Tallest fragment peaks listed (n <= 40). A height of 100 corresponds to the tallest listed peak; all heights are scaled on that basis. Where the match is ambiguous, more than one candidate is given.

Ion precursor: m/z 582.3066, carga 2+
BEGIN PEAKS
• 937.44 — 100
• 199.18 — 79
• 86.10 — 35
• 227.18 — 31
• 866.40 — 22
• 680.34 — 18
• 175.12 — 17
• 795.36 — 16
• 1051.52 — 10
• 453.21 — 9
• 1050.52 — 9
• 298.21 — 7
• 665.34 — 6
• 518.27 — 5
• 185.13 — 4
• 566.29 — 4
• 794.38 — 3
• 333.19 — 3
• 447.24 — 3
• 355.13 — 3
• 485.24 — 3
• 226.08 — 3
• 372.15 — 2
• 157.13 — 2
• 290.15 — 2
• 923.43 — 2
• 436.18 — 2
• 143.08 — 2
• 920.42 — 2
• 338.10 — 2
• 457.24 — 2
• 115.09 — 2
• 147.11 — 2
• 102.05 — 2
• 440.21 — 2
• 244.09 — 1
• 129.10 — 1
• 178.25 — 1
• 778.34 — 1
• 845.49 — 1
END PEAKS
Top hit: IIAADNIYDR - 0.99
Precursor mass error: +0.4 ppm | Intensity explained: 89% | Order taken from the database: none
Fragment annotation:
175.12 → y1
290.15 → y2
453.21 → y3
566.29 → y4
680.34 → y5
795.36 → y6
866.40 → y7
937.44 → y8
1050.52 → y9
227.18 → b2
298.21 → b3
436.18 → y3-NH3
778.34 → y6-NH3
199.18 → a2
115.09 → int(AA-CO)
143.08 → int(AA)
157.13 → int(IA-CO)
185.13 → int(IA)
372.15 → int(AADN)
86.10 → Imm-L/I
1051.52 → y9 M+1

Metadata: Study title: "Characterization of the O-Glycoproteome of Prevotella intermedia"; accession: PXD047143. This one is from Prevotella intermedia ATCC 25611 = DSM 20706. Sample conditions: strain: ATCC 25611. The proteins underwent trypsin digestion. Instrument | Orbitrap Fusion Lumos.